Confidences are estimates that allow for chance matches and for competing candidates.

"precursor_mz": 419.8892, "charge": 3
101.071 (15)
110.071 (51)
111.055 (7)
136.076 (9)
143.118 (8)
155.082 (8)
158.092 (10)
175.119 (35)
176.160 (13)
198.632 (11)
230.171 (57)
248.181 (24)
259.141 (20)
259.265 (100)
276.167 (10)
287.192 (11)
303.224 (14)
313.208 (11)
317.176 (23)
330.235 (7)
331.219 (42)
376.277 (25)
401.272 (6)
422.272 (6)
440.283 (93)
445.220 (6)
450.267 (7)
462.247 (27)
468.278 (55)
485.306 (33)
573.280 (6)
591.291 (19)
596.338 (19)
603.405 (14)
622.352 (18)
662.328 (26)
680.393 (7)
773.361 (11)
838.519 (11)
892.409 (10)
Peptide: [TMT6plex]-THQAEWTR (prob. 99%)
Modifications: a TMT 6/10/11-plex tag on the N-terminus | Theoretical neutral mass: 1256.6465 Da | Backbone bonds with an ion: 7 of 7 | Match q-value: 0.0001 | Protein: Stage V sporulation protein AE (spoVAEA, P40870) | Measured neutral mass: 1256.646 Da | Residues the ladder does not order: none
Fragment matches: y1 at 175.119; y2 at 276.167; y3 at 462.247; y4 at 591.291; y5 at 662.328; b1 at 331.219; b2 at 468.278; b3 at 596.338; y1-NH3 at 158.092; y2-NH3 at 259.141; y3-NH3 at 445.220; y4-H2O at 573.280; y6-NH3 at 773.361; b2-H2O at 450.267; a1 at 303.224; a2 at 440.283; imm(Q) at 101.071; imm(H) at 110.071; whole tag at 230.171

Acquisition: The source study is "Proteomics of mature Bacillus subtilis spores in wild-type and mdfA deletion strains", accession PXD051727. Organism(s): Bacillus subtilis PY79. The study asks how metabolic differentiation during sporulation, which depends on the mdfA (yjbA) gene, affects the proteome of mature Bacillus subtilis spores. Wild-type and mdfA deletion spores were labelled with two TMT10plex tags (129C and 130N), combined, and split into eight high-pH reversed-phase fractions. Recorded for this sample: strain: PY79; material: mature spores; extract: high pH reversed-phase peptide fraction; fraction: 3. Proteins were subjected to digestion with trypsin. MS instrument: Orbitrap Fusion.